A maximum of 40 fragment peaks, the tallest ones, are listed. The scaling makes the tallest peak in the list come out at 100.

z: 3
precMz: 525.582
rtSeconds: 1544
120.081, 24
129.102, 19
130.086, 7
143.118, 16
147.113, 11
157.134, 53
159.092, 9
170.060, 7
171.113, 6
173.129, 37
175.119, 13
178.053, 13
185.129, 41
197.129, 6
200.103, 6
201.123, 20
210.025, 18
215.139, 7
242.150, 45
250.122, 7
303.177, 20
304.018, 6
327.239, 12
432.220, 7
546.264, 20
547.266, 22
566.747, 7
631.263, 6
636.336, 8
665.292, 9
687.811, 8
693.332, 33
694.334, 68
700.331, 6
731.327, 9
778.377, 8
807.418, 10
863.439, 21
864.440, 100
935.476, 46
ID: LSLENCHLTEANCK 99%
Mods: none
Calculated monoisotopic mass: 1573.7229 Da
Share of listed intensity explained: 19%
Cleavages seen: 8 of 13
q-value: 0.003
From protein: NACHT, LRR and PYD domains-containing protein 2 (NLRP2, Q9NX02)
Location: 845-858
Taxon: Homo sapiens
Precursor neutral mass: 1573.724 Da
Fragment ions:
y1-H2O+: 129.10
y1-NH3+: 130.09
y1+: 147.11
a2+: 173.13
b2+: 201.12
y2+: 250.12
y10++: 566.75
y11++: 631.26
y6+: 665.29
y12++: 687.81
y13++: 731.33
y7+: 778.38

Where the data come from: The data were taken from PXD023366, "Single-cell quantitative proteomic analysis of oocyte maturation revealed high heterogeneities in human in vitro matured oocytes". Sample: Homo sapiens. Sample details: material: oocyte (single cell); time: germinal vesicle stage; treatment: none (immature). enzyme=trypsin. Acquisition details: instrument Q Exactive HF, fragmentation HCD.